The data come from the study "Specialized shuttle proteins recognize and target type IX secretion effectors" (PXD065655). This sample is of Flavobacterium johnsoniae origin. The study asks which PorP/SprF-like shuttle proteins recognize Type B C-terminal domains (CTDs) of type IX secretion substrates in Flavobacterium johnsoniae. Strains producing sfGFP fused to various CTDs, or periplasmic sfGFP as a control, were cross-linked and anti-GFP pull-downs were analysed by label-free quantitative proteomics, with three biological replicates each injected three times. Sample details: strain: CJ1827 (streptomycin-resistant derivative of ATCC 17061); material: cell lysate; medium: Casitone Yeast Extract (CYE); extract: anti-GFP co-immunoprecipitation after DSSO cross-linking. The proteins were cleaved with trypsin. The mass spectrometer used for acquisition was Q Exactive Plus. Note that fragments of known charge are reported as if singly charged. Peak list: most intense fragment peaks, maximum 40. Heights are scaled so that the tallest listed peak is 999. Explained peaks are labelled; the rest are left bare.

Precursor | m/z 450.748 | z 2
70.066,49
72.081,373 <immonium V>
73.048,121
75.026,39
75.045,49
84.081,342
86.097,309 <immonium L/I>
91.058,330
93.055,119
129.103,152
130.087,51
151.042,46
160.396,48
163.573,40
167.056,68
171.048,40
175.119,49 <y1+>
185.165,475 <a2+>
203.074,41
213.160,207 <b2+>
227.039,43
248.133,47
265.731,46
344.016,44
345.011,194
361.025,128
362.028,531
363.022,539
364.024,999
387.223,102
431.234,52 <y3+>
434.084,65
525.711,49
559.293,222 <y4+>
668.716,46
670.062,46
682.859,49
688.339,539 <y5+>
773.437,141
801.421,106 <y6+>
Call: VLEQQQR [very strong]
PTMs: none; Calculated monoisotopic mass: 899.4825 Da; Cleavages seen: 5 of 6; Order not shown by the fragments: none